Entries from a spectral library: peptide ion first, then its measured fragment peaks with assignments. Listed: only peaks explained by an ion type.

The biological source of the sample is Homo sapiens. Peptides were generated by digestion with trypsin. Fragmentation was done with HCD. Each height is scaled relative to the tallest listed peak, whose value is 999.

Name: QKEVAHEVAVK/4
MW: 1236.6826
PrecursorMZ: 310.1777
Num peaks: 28
110.072 681 immonium H
129.103 999 y1-H2O
130.087 703 y1-NH3
147.113 557 y1
181.109 76 int(AH-CO)
201.124 135 int(EV-CO)
209.103 329 int(AH)
228.171 44 y2-H2O
229.119 47 int(EV)
240.135 346 b2-NH3
246.181 297 y2
267.109 68 int(HE)
317.218 183 y3
338.145 161 int(AHE)
338.182 70 b6-H2O^2+
338.675 176 b6-NH3^2+
341.698 250 y6^2+
369.177 278 b3-NH3
377.218 280 y7^2+
402.705 49 b7-H2O^2+
403.196 302 b7-NH3^2+
416.286 60 y4
437.214 194 int(EVAH)
452.729 39 b8-NH3^2+
545.330 211 y5
676.340 160 b6-NH3
753.421 43 y7
805.380 80 b7-NH3
Match confidence: very strong, 99%

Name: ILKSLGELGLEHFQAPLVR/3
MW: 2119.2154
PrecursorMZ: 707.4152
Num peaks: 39
110.072 201 immonium H
171.113 134 int(LG)
175.120 357 y1
187.072 305 int(GE)
199.181 585 a2
227.176 192 b2
242.187 193 int(LK)
243.135 91 int(EL)
300.157 376 int(LGE)
329.221 83 int(LKS)
387.190 98 int(SLGE)
413.244 132 int(LGEL)
442.307 164 b4
467.299 113 y4-NH3
484.276 136 y8^2+
484.333 621 y4
537.377 83 b5-H2O
555.364 595 y5
632.026 167 y17^3+
632.361 218 y17^3+ isotope
633.857 196 y11^2+
666.395 88 y6-NH3
683.423 753 y6
690.396 243 y12^2+
783.431 448 b14^2+
830.492 999 y7
839.974 209 y15^2+
840.473 293 y15^2+ isotope
874.483 83 y16-H2O^2+
874.978 106 y16-NH3^2+
883.489 447 y16^2+
883.990 549 y16^2+ isotope
947.536 247 y17^2+
948.038 462 y17^2+ isotope
967.549 606 y8
1096.597 455 y9
1209.669 125 y10
1266.705 279 y11
1379.781 136 y12
Match confidence: very strong, 99%